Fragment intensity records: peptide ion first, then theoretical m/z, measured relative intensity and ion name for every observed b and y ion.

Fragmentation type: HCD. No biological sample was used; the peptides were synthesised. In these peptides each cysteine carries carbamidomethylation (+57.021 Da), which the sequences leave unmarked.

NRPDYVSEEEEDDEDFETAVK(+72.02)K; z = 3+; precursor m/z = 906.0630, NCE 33
Peak: 147.113 / 23 <y(1)+>
Peak: 271.151 / 27 <b(2)+>
Peak: 347.229 / 100 <y(2)+>
Peak: 446.297 / 35 <y(3)+>
Peak: 483.231 / 42 <b(4)+>
Peak: 517.334 / 36 <y(4)+>
Peak: 618.382 / 43 <y(5)+>
Peak: 646.294 / 47 <b(5)+>
Peak: 745.363 / 68 <b(6)+>
Peak: 747.425 / 22 <y(6)+>
Peak: 832.395 / 28 <b(7)+>
Peak: 894.493 / 24 <y(7)+>
Peak: 961.437 / 46 <b(8)+>
Peak: 1009.520 / 22 <y(8)+>
Peak: 1090.480 / 40 <b(9)+>
Peak: 1138.563 / 13 <y(9)+>
Peak: 1219.523 / 18 <b(10)+>
Peak: 1253.590 / 13 <y(10)+>
Peak: 1368.617 / 14 <y(11)+>
Peak: 1463.592 / 5 <b(12)+>

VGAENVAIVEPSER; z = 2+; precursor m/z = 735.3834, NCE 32
Peak: 157.097 / 13 <b(2)+>
Peak: 175.119 / 11 <y(1)+>
Peak: 228.134 / 12 <b(3)+>
Peak: 304.162 / 1 <y(2)+>
Peak: 357.177 / 7 <b(4)+>
Peak: 391.194 / 2 <y(3)+>
Peak: 415.224 / 1 <y(7)++>
Peak: 471.220 / 18 <b(5)+>
Peak: 488.246 / 38 <y(4)+>
Peak: 500.277 / 1 <y(9)++>
Peak: 570.288 / 12 <b(6)+>
Peak: 617.289 / 21 <y(5)+>
Peak: 641.325 / 5 <b(7)+>
Peak: 716.357 / 35 <y(6)+>
Peak: 754.409 / 4 <b(8)+>
Peak: 829.441 / 38 <y(7)+>
Peak: 853.478 / 1 <b(9)+>
Peak: 900.479 / 100 <y(8)+>
Peak: 982.520 / 1 <b(10)+>
Peak: 999.547 / 15 <y(9)+>
Peak: 1113.590 / 21 <y(10)+>
Peak: 1242.632 / 4 <y(11)+>
Peak: 1313.670 / 1 <y(12)+>
Peak: 1370.691 / 1 <y(13)+>

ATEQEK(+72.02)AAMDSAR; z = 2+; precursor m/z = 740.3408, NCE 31
Peak: 173.092 / 18 <b(2)+>
Peak: 175.119 / 82 <y(1)+>
Peak: 302.135 / 9 <b(3)+>
Peak: 333.188 / 34 <y(3)+>
Peak: 430.193 / 17 <b(4)+>
Peak: 448.215 / 29 <y(4)+>
Peak: 525.748 / 5 <y(9)++>
Peak: 559.236 / 13 <b(5)+>
Peak: 574.250 / 1 <b(10)++>
Peak: 579.255 / 35 <y(5)+>
Peak: 589.777 / 7 <y(10)++>
Peak: 650.293 / 64 <y(6)+>
Peak: 704.822 / 4 <y(12)++>
Peak: 721.330 / 100 <y(7)+>
Peak: 759.352 / 10 <b(6)+>
Peak: 901.426 / 17 <b(8)+>
Peak: 921.446 / 76 <y(8)+>
Peak: 1032.467 / 6 <b(9)+>
Peak: 1050.488 / 50 <y(9)+>
Peak: 1178.547 / 19 <y(10)+>
Peak: 1305.563 / 1 <b(12)+>
Peak: 1307.590 / 7 <y(11)+>

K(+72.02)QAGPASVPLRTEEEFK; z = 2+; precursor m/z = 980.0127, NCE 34
Peak: 147.113 / 24 <y(1)+>
Peak: 294.181 / 38 <y(2)+>
Peak: 329.182 / 89 <b(2)+>
Peak: 400.219 / 58 <b(3)+>
Peak: 457.241 / 14 <b(4)+>
Peak: 552.266 / 7 <y(4)+>
Peak: 681.309 / 8 <y(5)+>
Peak: 780.407 / 15 <y(14)++>
Peak: 811.431 / 9 <b(8)+>
Peak: 815.925 / 24 <y(15)++>
Peak: 879.955 / 10 <y(16)++>
Peak: 1148.595 / 100 <y(9)+>
Peak: 1247.663 / 29 <y(10)+>
Peak: 1334.695 / 27 <y(11)+>
Peak: 1405.732 / 12 <y(12)+>
Peak: 1502.785 / 55 <y(13)+>
Peak: 1536.802 / 9 <b(14)+>
Peak: 1559.806 / 56 <y(14)+>
Peak: 1630.844 / 75 <y(15)+>
Peak: 1665.844 / 17 <b(15)+>

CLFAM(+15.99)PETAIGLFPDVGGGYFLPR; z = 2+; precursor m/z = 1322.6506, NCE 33
Peak: 175.119 / 13 <y(1)+>
Peak: 272.172 / 22 <y(2)+>
Peak: 866.452 / 27 <y(8)+>
Peak: 965.520 / 76 <y(9)+>
Peak: 1177.600 / 100 <y(11)+>
Peak: 1324.668 / 65 <y(12)+>
Peak: 1494.774 / 75 <y(14)+>
Peak: 1607.858 / 23 <y(15)+>

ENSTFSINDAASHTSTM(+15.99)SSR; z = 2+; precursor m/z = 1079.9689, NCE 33
Peak: 244.093 / 54 <b(2)+>
Peak: 684.298 / 92 <y(6)+>
Peak: 785.346 / 62 <y(7)+>
Peak: 864.386 / 72 <y(16)++>
Peak: 1009.437 / 100 <y(9)+>
Peak: 1151.511 / 74 <y(11)+>

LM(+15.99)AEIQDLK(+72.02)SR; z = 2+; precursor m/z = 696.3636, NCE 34
Peak: 175.119 / 100 <y(1)+>
Peak: 261.127 / 45 <b(2)+>
Peak: 332.164 / 16 <b(3)+>
Peak: 575.351 / 17 <y(4)+>
Peak: 818.437 / 32 <y(6)+>
Peak: 931.521 / 35 <y(7)+>
Peak: 1060.563 / 31 <y(8)+>
Peak: 1131.600 / 94 <y(9)+>

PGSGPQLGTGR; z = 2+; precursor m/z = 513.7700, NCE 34
Peak: 155.081 / 30 <b(2)+>
Peak: 175.119 / 21 <y(1)+>
Peak: 232.140 / 6 <y(2)+>
Peak: 242.114 / 22 <b(3)+>
Peak: 299.135 / 12 <b(4)+>
Peak: 333.188 / 4 <y(3)+>
Peak: 364.706 / 17 <y(7)++>
Peak: 390.210 / 39 <y(4)+>
Peak: 393.217 / 2 <y(8)++>
Peak: 396.188 / 2 <b(5)+>
Peak: 436.733 / 2 <y(9)++>
Peak: 465.244 / 3 <y(10)++>
Peak: 503.294 / 26 <y(5)+>
Peak: 524.246 / 4 <b(6)+>
Peak: 631.352 / 12 <y(6)+>
Peak: 637.330 / 3 <b(7)+>
Peak: 728.405 / 42 <y(7)+>
Peak: 785.426 / 39 <y(8)+>
Peak: 872.458 / 46 <y(9)+>
Peak: 929.480 / 100 <y(10)+>

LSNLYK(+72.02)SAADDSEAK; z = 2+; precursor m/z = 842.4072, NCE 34
Peak: 147.113 / 20 <y(1)+>
Peak: 201.123 / 7 <b(2)+>
Peak: 218.150 / 17 <y(2)+>
Peak: 315.166 / 66 <b(3)+>
Peak: 347.193 / 6 <y(3)+>
Peak: 428.250 / 10 <b(4)+>
Peak: 434.225 / 23 <y(4)+>
Peak: 549.251 / 25 <y(5)+>
Peak: 591.314 / 6 <b(5)+>
Peak: 664.278 / 21 <y(6)+>
Peak: 735.316 / 23 <y(7)+>
Peak: 806.353 / 33 <y(8)+>
Peak: 893.385 / 100 <y(9)+>
Peak: 1093.501 / 72 <y(10)+>
Peak: 1256.564 / 50 <y(11)+>
Peak: 1369.648 / 8 <y(12)+>

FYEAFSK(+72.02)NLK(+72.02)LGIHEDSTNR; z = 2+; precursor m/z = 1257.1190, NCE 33
Peak: 175.119 / 73 <y(1)+>
Peak: 289.162 / 12 <y(2)+>
Peak: 311.139 / 57 <b(2)+>
Peak: 390.210 / 11 <y(3)+>
Peak: 440.182 / 55 <b(3)+>
Peak: 477.242 / 97 <y(4)+>
Peak: 511.219 / 32 <b(4)+>
Peak: 592.269 / 27 <y(5)+>
Peak: 721.311 / 28 <y(6)+>
Peak: 858.370 / 90 <y(7)+>
Peak: 971.454 / 21 <y(8)+>
Peak: 1028.476 / 100 <y(9)+>
Peak: 1141.560 / 97 <y(10)+>
Peak: 1341.676 / 58 <y(11)+>
Peak: 1454.760 / 20 <y(12)+>
Peak: 1568.803 / 34 <y(13)+>
Peak: 1855.951 / 14 <y(15)+>